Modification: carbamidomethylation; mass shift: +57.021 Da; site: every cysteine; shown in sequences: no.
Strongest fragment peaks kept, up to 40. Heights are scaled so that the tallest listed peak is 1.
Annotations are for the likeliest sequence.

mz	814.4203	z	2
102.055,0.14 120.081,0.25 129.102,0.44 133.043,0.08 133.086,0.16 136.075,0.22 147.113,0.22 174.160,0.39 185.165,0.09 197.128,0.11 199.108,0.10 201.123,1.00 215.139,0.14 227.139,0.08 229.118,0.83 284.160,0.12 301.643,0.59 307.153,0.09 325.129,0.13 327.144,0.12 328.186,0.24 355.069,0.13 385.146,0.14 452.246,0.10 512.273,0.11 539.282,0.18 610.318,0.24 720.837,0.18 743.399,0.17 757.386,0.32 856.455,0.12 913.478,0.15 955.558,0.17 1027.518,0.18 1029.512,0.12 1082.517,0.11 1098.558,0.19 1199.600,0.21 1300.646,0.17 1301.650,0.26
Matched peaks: 147.113 y1 +K; 452.246 y4 +SAF; 539.282 y5 +S; 610.318 y6 +A; 757.386 y7 +F; 856.455 y8 +V; 913.478 y9 +G; 1027.518 y10 +N; 1098.558 y11 +A; 1199.600 y12 +T; 1300.646 y13 +T; 229.118 b2 +DI; 328.186 b3 +V; 129.102 y1-H2O; 512.273 b5-H2O; 201.123 a2; 120.081 imm(F); 1301.650 y13+i
Potential peptides:
1. DIVTTANGVFASSAFK: 0.99
Modified residues: none; Molecular formula: C73H114N18O24; Calculated monoisotopic mass: 1626.8253 Da; Backbone bonds with an ion: 12 of 15; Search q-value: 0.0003; Observed mass: 1626.826 Da

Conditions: Sample organism: Xenopus laevis. Proteins were digested with trypsin. For these measurements the instrument was Q Exactive HF-X and fragmentation was done by HCD.